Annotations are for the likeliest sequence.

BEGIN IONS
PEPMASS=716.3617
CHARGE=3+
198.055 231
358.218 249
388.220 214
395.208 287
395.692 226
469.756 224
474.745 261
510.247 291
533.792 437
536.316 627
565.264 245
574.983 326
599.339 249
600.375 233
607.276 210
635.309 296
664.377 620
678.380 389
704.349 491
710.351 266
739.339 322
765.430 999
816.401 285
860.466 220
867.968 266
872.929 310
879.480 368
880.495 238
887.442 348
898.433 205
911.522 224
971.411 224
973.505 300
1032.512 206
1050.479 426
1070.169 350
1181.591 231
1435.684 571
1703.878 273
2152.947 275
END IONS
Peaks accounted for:
y4	536.316
y5 +Q	664.377
y6 +T	765.430
y7 +N	879.480
y15	1703.878
b7	739.339
b11	1181.591
y8-H2O^2	474.745
y16-NH3^2	887.442
b10-H2O	1050.479
precursor-H2O^3	710.351
int. ISGH	395.208
First choice: ENISGHTLSELSNTQTFLR
Match confidence: 0.90
Modified residues: none; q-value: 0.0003; Order not shown by the fragments: E1-S4, G5-T7, L8-L11, T16-R19

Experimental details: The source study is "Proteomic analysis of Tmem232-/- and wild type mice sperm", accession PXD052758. The sample originates from Mus musculus. Conditions of this sample: material: sperm from caudal epididymis; time: 8 weeks old; multiplexed genotypes: Tmem232 knockout and wild type. Cleavage enzyme: trypsin. Measurements were performed with timsTOF Pro as the instrument. Charge deconvolution was applied to those fragments whose charge was readable.